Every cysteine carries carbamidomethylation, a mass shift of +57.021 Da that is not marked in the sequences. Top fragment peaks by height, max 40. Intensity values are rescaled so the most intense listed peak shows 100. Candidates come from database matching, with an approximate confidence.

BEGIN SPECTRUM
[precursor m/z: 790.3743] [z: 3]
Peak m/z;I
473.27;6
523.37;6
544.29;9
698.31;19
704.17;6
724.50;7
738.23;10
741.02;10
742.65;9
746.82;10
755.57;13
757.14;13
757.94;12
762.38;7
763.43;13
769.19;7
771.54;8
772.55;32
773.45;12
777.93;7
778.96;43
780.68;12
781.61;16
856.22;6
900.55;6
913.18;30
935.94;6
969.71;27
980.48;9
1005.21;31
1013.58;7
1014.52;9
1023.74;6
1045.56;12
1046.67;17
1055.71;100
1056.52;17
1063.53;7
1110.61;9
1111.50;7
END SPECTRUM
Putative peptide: MQTAINNM[Oxidation]EFKPGGTDTGEAIK (90%)
Modified residues: oxidation on M8
Calculated mass: 2368.1039 Da
Backbone bonds with an ion: 7 of 21
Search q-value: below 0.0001
Order not fixed by the main ion series: N7-K11, P12-K22
Fragment matches: y11 2+ = 523.37; y20 3+ = 704.17; y21 3+ = 746.82; y16 2+ = 856.22; y17 2+ = 913.18; y18 2+ = 969.71; y19 2+ = 1005.21; y11 = 1045.56; b20-H2O 2+ or y20-H2O 2+ = 1046.67; y20 2+ or b20 2+ = 1055.71; y21-H2O 2+ = 1110.61

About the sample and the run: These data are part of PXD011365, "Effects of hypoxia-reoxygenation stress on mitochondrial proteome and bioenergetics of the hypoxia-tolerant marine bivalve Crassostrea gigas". Taxon: Magallana gigas. Sample details: material: gill mitochondria; extract: phosphoprotein-enriched mitochondrial proteins. The protease here was trypsin. Expect fragment mass errors of up to 0.5 m/z.